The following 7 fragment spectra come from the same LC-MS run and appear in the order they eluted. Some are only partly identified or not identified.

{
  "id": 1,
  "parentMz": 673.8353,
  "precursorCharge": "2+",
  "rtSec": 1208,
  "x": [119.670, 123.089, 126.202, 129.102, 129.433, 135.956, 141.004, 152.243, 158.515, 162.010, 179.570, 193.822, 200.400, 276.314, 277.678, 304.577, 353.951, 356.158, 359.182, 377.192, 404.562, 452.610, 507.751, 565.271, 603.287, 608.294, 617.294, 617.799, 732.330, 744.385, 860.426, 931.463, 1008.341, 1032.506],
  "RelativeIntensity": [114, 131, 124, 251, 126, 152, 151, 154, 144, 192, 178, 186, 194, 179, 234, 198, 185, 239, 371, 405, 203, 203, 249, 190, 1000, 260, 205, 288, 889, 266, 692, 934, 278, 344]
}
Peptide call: ISNTAKEPEW(+15.99)R
Reliability: medium, 70%
Peaks accounted for:
mz,ion
359.182,y2-H2O
377.192,y2
507.751,y8-H2O++
565.271,y9-NH3++
603.287,y4
608.294,y10-H2O++
617.294,y10++
617.799,y10++ isotope
732.330,y5
744.385,b7
860.426,y6
931.463,y7
1032.506,y8

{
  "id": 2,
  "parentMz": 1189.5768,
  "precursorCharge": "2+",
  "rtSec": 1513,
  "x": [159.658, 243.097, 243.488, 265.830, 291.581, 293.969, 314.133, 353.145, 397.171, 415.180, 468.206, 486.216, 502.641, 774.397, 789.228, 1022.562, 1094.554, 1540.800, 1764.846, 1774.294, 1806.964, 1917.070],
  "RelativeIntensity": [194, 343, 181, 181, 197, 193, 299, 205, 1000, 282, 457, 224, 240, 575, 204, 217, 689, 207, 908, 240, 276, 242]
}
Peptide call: (+26.02)-TDATAKPASTTETTTTPAETAASK
Reliability: low, 40%
Peaks accounted for:
mz,ion
243.097,b2
314.133,b3
397.171,b4-H2O
415.180,b4
468.206,b5-H2O
486.216,b5
774.397,y8
1764.846,y18

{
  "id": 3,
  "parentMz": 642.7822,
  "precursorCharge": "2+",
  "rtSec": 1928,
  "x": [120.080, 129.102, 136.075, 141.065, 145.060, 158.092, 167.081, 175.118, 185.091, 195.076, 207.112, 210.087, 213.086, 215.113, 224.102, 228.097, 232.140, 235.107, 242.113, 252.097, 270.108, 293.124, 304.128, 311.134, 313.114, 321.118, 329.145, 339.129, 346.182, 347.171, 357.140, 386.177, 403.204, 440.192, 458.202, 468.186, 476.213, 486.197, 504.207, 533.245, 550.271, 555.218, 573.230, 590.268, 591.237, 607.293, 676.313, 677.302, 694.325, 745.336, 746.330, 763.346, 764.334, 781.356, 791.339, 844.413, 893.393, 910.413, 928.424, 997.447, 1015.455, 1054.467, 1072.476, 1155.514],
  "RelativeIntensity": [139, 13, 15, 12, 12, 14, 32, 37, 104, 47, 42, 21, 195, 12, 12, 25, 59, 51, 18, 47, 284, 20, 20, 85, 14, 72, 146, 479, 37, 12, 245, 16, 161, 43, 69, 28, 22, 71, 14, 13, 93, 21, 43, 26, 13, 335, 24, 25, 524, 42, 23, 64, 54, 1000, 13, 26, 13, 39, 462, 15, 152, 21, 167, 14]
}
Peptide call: (+26.02)-EGGSFSSGFGNGR
Reliability: medium, 80%
Peaks accounted for:
mz,ion
120.080,imm F
145.060,int. GS
158.092,y1-NH3
175.118,y1
185.091,a2
195.076,b2-H2O
207.112,int. SF-CO
213.086,b2
215.113,y2-NH3
232.140,y2
235.107,int. SF
242.113,a3
252.097,b3-H2O
270.108,b3
329.145,a4
339.129,b4-H2O
346.182,y3
357.140,b4
386.177,y4-NH3
403.204,y4
476.213,a5
486.197,b5-H2O
504.207,b5
533.245,y5-NH3
550.271,y5
573.230,b6-H2O
590.268,y6-NH3
591.237,b6
607.293,y6
676.313,y7-H2O
677.302,y7-NH3
694.325,y7
763.346,y8-H2O
764.334,y8-NH3
781.356,y8
910.413,y9-H2O
928.424,y9
997.447,y10-H2O
1015.455,y10
1054.467,y11-H2O
1072.476,y11

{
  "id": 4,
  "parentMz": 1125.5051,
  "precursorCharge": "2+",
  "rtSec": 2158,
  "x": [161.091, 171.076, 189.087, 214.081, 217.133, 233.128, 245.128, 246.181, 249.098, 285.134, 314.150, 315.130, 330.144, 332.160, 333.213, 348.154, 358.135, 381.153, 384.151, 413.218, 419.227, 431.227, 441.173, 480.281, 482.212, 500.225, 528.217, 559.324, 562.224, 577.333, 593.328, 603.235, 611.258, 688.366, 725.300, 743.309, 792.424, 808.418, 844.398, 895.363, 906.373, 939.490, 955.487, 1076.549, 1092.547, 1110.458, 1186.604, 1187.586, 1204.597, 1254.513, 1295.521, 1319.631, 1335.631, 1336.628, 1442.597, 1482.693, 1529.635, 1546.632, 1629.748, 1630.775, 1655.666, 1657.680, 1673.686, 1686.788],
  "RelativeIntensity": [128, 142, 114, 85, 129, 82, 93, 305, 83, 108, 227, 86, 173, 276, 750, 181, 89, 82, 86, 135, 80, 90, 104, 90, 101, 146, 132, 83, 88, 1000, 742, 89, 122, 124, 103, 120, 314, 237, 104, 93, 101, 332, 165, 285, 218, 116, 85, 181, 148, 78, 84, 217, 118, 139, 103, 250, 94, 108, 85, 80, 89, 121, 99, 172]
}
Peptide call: unknown

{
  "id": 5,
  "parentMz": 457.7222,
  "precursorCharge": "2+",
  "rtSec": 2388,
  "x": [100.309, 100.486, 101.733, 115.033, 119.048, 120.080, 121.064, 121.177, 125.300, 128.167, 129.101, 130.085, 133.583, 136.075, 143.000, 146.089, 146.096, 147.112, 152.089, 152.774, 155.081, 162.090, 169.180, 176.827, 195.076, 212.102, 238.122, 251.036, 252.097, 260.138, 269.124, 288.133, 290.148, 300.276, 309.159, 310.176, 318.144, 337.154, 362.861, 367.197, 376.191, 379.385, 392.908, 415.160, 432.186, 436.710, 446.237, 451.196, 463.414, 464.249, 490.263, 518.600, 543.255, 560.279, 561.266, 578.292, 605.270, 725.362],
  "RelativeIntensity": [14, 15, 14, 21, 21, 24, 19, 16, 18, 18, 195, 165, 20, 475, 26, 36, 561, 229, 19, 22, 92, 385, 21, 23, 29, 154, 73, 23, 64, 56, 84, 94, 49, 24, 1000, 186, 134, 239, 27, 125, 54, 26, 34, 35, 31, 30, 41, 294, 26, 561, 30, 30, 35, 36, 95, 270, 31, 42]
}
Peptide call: (+26.02)-YFNPGYK
Reliability: fairly high, 90%
Organism: Flavobacterium johnsoniae
Residues whose order the peaks leave open: none
Peaks accounted for:
mz,ion
120.080,imm F
129.101,y1-H2O
130.085,y1-NH3
136.075,imm Y
147.112,y1
155.081,int. PG
162.090,a1
212.102,int. NP
269.124,int. NPG
309.159,a2
310.176,y2
318.144,int. PGY
337.154,b2
367.197,y3
432.186,int. NPGY
446.237,y4-H2O
451.196,b3
464.249,y4
561.266,y5-NH3
578.292,y5
605.270,b5
725.362,y6

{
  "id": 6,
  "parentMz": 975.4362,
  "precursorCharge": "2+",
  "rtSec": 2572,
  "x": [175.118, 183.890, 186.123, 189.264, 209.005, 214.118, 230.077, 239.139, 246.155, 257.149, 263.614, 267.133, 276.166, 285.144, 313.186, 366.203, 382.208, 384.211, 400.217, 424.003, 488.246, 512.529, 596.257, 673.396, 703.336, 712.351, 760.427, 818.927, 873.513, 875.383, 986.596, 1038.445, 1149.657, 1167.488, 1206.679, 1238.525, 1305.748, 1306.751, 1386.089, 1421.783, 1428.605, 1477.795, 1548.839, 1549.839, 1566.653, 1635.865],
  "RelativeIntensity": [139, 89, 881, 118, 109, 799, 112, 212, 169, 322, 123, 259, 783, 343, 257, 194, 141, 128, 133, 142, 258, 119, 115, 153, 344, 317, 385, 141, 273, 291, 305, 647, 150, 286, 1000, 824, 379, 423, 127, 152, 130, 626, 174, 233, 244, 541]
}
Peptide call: (+42.01)-ELVDNVAEYGDTNPDTR
Reliability: low, 55%
Peaks accounted for:
mz,ion
175.118,y1
257.149,a2
267.133,b2-H2O
276.166,y2
285.144,b2
366.203,b3-H2O
384.211,b3
488.246,y4
596.257,b5-NH3
703.336,y6
712.351,b6
875.383,y8
1038.445,y9
1167.488,y10
1238.525,y11
1566.653,y14

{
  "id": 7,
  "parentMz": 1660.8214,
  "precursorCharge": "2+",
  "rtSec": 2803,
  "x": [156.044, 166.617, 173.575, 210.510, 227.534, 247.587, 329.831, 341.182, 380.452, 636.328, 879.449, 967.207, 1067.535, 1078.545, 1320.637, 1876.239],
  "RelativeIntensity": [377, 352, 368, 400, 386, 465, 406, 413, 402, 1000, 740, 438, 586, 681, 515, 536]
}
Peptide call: ATSVTIDPSNVTPEQLAQFNQAQSGVSSSLSR at M+1
Reliability: low, 60%
Peaks accounted for:
mz,ion
341.182,b4-H2O
636.328,y6
879.449,y9
1067.535,y20++
1078.545,y11
1320.637,y13

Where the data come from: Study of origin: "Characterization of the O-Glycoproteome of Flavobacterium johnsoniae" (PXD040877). Sample organism: Flavobacterium johnsoniae UW101. enzyme=trypsin. The measurements were made on Orbitrap Fusion Lumos.